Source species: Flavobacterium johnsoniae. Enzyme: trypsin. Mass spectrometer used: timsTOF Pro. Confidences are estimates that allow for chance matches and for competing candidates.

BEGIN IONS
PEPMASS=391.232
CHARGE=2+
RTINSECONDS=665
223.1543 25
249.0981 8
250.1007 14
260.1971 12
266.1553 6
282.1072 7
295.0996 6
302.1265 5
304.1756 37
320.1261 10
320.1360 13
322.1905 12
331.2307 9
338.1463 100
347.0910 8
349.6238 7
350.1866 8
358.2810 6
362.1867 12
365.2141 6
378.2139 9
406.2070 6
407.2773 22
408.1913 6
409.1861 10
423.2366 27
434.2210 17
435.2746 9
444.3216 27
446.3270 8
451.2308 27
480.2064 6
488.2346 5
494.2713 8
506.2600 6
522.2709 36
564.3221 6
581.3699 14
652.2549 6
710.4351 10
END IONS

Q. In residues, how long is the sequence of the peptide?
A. Peptide length = 7 residues.

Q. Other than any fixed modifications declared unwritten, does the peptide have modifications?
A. No modifications to list.

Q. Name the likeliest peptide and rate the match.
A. AEHIAIK
Reliability: confident, 98%

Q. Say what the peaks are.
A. 260.1971 y2, 320.1360 b3-H2O, 322.1905 int. HIA, 331.2307 y3, 338.1463 b3, 423.2366 a4, 435.2746 int. HIAI, 444.3216 y4, 451.2308 b4, 494.2713 a5, 522.2709 b5, 581.3699 y5